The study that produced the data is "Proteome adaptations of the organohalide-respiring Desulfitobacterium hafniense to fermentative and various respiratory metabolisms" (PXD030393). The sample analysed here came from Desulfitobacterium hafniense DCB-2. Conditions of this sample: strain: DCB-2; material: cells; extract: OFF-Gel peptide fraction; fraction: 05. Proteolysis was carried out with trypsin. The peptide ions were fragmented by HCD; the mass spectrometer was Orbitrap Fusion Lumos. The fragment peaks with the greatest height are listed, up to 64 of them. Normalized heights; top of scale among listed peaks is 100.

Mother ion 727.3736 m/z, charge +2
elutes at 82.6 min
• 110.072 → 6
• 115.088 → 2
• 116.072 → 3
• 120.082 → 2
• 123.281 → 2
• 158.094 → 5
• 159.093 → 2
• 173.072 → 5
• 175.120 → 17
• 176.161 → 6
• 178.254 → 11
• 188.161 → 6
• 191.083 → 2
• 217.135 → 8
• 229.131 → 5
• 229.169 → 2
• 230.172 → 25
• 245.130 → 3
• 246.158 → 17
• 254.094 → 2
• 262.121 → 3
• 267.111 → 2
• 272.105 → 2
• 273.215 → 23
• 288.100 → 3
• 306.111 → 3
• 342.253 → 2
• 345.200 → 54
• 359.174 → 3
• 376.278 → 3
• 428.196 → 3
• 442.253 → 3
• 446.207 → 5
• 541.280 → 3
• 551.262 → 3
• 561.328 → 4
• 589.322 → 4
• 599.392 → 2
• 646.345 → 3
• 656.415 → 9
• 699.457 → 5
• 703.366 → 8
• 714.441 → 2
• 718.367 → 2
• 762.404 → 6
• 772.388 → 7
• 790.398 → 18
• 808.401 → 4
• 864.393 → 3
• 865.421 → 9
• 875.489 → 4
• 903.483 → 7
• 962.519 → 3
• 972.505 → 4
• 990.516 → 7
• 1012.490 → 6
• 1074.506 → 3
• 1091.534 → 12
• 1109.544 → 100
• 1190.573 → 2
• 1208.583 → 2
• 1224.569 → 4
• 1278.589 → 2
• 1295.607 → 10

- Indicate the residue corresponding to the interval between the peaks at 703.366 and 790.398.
  Taking the difference yields 87.032, in agreement with serine (S), residue mass 87.032.

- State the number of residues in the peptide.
  11 residues.

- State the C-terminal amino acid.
  It is arginine (R).

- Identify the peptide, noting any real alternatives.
  (tmt)-DPFGGSISW(diox)AR (90%)

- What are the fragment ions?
  F immonium (120.082); y1-NH3 (158.094); W immonium (159.093); y1 (175.120); internal PF-CO (217.135); y2-NH3 (229.131); intact tag (230.172); internal PF (245.130); y2 (246.158); internal FGG (262.121); internal SW(diox)-H2O (288.100); internal SW(diox) (306.111); b1 (345.200); internal PFGG (359.174); b2 (442.253); internal PFGGS (446.207); y4 (551.262); a3 (561.328); b3 (589.322); b4 (646.345); b5 (703.366); parent-H2O++ (718.367); a6 (762.404); b6-H2O (772.388); b6 (790.398); y7 (808.401); y8 (865.421); a7 (875.489); b7 (903.483); a8 (962.519); b8-H2O (972.505); b8 (990.516); y9 (1012.490); y10-H2O (1091.534); y10 (1109.544); b9-H2O (1190.573); b9 (1208.583)

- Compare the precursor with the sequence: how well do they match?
  Since the calculated m/z is 727.3673, the error works out to +8.7 ppm.

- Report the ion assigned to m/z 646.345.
  m/z 646.345 is b4: the first 4 residues (DPFG), charge 1+.

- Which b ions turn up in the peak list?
  b1, b2, b3, b4, b5, b6, b7, b8 and b9.

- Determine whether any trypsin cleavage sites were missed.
  No site was missed.